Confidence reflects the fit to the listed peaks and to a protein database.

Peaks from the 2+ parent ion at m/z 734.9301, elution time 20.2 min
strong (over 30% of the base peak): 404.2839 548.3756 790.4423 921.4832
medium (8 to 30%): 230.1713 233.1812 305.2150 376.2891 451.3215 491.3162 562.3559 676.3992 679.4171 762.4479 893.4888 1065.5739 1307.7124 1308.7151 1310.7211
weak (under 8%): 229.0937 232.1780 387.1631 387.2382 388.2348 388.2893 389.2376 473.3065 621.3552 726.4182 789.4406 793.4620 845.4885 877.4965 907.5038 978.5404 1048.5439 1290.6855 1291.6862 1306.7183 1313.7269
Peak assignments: 451.3215 is y1, 548.3756 is y2, 679.4171 is y3, 793.4620 is y4, 907.5038 is y5, 978.5404 is y6, 1065.5739 is y7, 404.2839 is b1, 491.3162 is b2, 562.3559 is b3, 676.3992 is b4, 790.4423 is b5, 921.4832 is b6, 1048.5439 is y7-NH3, 473.3065 is b2-H2O, 376.2891 is a1, 762.4479 is a5, 893.4888 is a6, 726.4182 is prec-NH3²⁺, 229.0937 is internal NN, 387.1631 is internal SANN, 305.2150 is tag ion
Plausible peptides:
1. [+304.2071]-VSANNMPK[+304.2071] (99%)
Modified residues: a TMTpro tag on the N-terminus and a TMTpro tag on K8
Observed mass: 1467.846 Da

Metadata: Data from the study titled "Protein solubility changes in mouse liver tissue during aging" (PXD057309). The analysed material came from Mus musculus. Experimental condition: run type: fraction series; material: liver; fraction: 48. Digest: trypsin. Instrument: Orbitrap Exploris 480, HCD.